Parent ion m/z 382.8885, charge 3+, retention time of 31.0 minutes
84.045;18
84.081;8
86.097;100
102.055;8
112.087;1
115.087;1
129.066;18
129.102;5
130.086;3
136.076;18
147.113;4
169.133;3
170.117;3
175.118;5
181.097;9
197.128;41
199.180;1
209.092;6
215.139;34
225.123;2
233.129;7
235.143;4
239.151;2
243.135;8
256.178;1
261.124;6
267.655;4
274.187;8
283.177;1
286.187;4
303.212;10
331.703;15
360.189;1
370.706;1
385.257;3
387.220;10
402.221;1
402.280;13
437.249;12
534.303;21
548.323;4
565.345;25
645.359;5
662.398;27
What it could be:
1. EIIEPYVRK (confidence 0.99)
Elemental formula: C53H87N13O15
Calculated mass: 1145.6445 Da
Error: -0.7 ppm
Explained intensity: 69%
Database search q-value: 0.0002
From protein: Methionine adenosyltransferase (HYPDE_41558, N0B8P5)
Position in protein: 216-224
Order not fixed by the main ion series: E1-I2, I3-E4
Assigned peaks:
84.045;18 E-H2O immonium
84.081;8 K-NH3 immonium
86.097;100 L/I immonium
102.055;8 a1
112.087;1 R-NH3 immonium
115.087;1 unknown
129.066;18 unknown
129.102;5 y1-H2O
130.086;3 y1-NH3
136.076;18 Y immonium
147.113;4 y1
169.133;3 unknown
170.117;3 unknown
175.118;5 unknown
181.097;9 unknown
197.128;41 unknown
199.180;1 unknown
209.092;6 unknown
215.139;34 a2
225.123;2 b2-H2O
233.129;7 int. PY-CO
235.143;4 unknown
239.151;2 unknown
243.135;8 b2
256.178;1 int. VR
261.124;6 int. PY
267.655;4 unknown
274.187;8 unknown
283.177;1 y4 2+
286.187;4 y2-NH3
303.212;10 y2
331.703;15 y5 2+
360.189;1 int. PYV
370.706;1 unknown
385.257;3 y3-NH3
387.220;10 y6-H2O 2+
402.221;1 unknown
402.280;13 y3
437.249;12 unknown
534.303;21 unknown
548.323;4 y4-NH3
565.345;25 y4
645.359;5 unknown
662.398;27 y5

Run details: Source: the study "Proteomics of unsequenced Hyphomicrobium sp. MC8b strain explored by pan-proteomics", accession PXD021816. Sample from Hyphomicrobium sp. MC8b. Sample conditions: strain: MC8b; material: cells; medium: mineral minimal medium; time: exponential phase; genome: PRJEB40967. Protease used: trypsin. Instrument used: Q Exactive HF.